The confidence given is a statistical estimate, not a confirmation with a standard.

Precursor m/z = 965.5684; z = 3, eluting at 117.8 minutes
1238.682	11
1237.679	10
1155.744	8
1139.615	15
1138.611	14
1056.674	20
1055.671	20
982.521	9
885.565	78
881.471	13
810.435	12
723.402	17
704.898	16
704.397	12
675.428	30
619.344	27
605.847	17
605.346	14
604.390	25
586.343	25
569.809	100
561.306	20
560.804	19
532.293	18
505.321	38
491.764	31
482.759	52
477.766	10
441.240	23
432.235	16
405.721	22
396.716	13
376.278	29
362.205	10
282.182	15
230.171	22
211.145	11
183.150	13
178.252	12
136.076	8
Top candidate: [+229.1629]-LQDHSATVGVIGLGYVGLPLAVEK[+229.1629]
ID confidence: 0.99
Theoretical neutral mass: 2893.6683 Da; Error: +5.2 ppm; Explained intensity: 93%; Backbone bonds with an ion: 14 of 23; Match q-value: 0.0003; Observed mass: 2893.683 Da
Identified fragments:
imm(Y): 136.076
int(LP-CO): 183.150
int(LP): 211.145
whole tag: 230.171
int(PLA): 282.182
b4++: 362.205
y1: 376.278
b5-H2O++: 396.716
b5++: 405.721
b6-H2O++: 432.235
b6++: 441.240
b7-H2O++: 482.759
b7++: 491.764
y2: 505.321
b8-H2O++: 532.293
b9-H2O++: 560.804
b9-H2O++ M+1: 561.306
b9++: 569.809
b3: 586.343
y3: 604.390
b10++: 619.344
y4: 675.428
b12++: 704.397
b12++ M+1: 704.898
b4: 723.402
b5: 810.435
b6: 881.471
y6: 885.565
b7: 982.521
y8: 1055.671
y8 M+1: 1056.674
b9: 1138.611
b9 M+1: 1139.615
b10: 1237.679
b10 M+1: 1238.682

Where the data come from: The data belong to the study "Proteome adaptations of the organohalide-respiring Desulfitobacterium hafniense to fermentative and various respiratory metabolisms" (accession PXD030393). The material is from Desulfitobacterium hafniense DCB-2. Sample conditions: strain: DCB-2; material: cells; extract: OFF-Gel peptide fraction; fraction: 05. Digestion was done with trypsin. Tandem mass spectra were obtained on Orbitrap Fusion Lumos by means of HCD fragmentation.